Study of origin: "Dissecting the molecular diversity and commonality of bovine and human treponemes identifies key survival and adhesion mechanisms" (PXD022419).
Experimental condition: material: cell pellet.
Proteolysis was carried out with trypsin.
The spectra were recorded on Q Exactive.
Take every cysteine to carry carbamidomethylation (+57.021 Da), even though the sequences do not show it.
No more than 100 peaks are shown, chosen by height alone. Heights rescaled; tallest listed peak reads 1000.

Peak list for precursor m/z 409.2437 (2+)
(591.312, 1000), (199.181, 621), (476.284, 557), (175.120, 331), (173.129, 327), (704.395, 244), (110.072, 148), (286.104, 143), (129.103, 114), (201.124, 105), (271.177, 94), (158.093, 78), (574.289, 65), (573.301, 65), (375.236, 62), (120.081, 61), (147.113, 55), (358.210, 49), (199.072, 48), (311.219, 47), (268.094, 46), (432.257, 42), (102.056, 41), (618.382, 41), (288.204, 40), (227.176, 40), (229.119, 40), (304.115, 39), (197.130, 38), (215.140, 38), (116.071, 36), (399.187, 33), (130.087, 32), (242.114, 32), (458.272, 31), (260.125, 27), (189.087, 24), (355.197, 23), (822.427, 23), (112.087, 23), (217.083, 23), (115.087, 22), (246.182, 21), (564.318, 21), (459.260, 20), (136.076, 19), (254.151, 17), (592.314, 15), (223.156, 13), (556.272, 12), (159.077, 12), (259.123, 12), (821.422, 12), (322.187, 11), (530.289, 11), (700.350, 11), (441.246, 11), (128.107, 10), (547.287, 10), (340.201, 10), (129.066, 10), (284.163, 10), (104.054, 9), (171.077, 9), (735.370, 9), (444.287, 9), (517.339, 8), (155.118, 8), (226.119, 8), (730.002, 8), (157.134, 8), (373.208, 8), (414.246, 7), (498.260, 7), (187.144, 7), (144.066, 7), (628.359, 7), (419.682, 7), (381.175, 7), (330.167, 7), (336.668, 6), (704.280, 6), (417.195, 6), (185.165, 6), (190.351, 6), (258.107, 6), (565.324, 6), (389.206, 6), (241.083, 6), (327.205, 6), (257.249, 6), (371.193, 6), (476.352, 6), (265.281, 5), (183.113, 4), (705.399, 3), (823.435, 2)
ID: LIDTSIR, probability 0.99
Chemical formula: C35H64N10O12; Calculated monoisotopic mass: 816.4705 Da; Mass error: +2.8 ppm; Bond coverage: 6 of 6; Protein: Methyl-accepting chemotaxis protein (FUT82_12410, A0AAE6IUZ8); Residues: 99-105; Residues the ladder does not order: none
Marked peaks: 175.120 (y1) | 288.204 (y2) | 375.236 (y3) | 476.284 (y4) | 591.312 (y5) | 704.395 (y6) | 227.176 (b2) | 158.093 (y1-NH3) | 271.177 (y2-NH3) | 358.210 (y3-NH3) | 458.272 (y4-H2O) | 459.260 (y4-NH3) | 573.301 (y5-H2O) | 574.289 (y5-NH3) | 199.181 (a2) | 171.077 (internal TS-H2O) | 173.129 (internal SI-CO) | 183.113 (internal SI-H2O) | 189.087 (internal TS) | 199.072 (internal DT-H2O) | 201.124 (internal SI) | 217.083 (internal DT) | 229.119 (internal ID) | 286.104 (internal DTS-H2O) | 304.115 (internal DTS) | 330.167 (internal IDT) | 112.087 (Imm-R-NH3) | 592.314 (y5 13C) | 705.399 (y6 13C)